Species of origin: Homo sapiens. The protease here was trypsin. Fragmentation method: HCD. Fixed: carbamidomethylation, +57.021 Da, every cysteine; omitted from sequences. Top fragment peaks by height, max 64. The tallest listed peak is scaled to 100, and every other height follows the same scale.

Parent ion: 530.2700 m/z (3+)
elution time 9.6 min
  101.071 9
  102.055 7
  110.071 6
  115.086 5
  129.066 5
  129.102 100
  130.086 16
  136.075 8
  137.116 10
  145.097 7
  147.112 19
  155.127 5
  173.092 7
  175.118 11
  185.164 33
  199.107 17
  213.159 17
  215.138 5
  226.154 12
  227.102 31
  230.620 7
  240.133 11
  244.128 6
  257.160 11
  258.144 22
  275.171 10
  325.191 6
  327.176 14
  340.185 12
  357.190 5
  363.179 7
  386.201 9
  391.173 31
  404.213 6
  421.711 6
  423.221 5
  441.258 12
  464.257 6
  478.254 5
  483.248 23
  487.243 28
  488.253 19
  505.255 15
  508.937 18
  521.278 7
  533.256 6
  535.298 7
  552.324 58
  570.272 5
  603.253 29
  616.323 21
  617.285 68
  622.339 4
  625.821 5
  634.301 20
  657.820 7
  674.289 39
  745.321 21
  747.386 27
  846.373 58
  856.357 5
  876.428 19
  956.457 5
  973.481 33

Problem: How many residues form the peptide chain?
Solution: The peptide has 13 residues.

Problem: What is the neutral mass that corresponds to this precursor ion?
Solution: Using (m/z − 1.00728) × 3, the mass is 1587.788 Da.

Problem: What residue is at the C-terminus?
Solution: Lysine, i.e. K.

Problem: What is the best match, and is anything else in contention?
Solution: RM(+15.99)SPKPELTEEQK - 0.99

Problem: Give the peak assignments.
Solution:
m/z 101.07: imm Q
m/z 102.06: imm E
m/z 129.10: y1-H2O
m/z 130.09: y1-NH3
m/z 147.11: y1
m/z 257.16: y2-H2O
m/z 258.14: y2-NH3
m/z 275.17: y2
m/z 327.18: b3-CH4SO
m/z 340.19: int PEL
m/z 357.19: b6^2
m/z 363.18: a3
m/z 386.20: y3-H2O
m/z 391.17: b3
m/z 404.21: y3
m/z 421.71: b7^2
m/z 478.25: b8^2
m/z 487.24: y8^2
m/z 508.94: parent-CH4SO^3
m/z 533.26: y4
m/z 552.32: b5-CH4SO
m/z 570.27: int PELTE
m/z 616.32: b5
m/z 634.30: y5
m/z 657.82: b11^2
m/z 747.39: y6
m/z 876.43: y7
m/z 956.46: y8-NH3
m/z 973.48: y8

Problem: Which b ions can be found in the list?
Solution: b3, b5, b6, b7, b8 and b11.

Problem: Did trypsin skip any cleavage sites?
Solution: Cleavage was missed after R1, for a total of 1.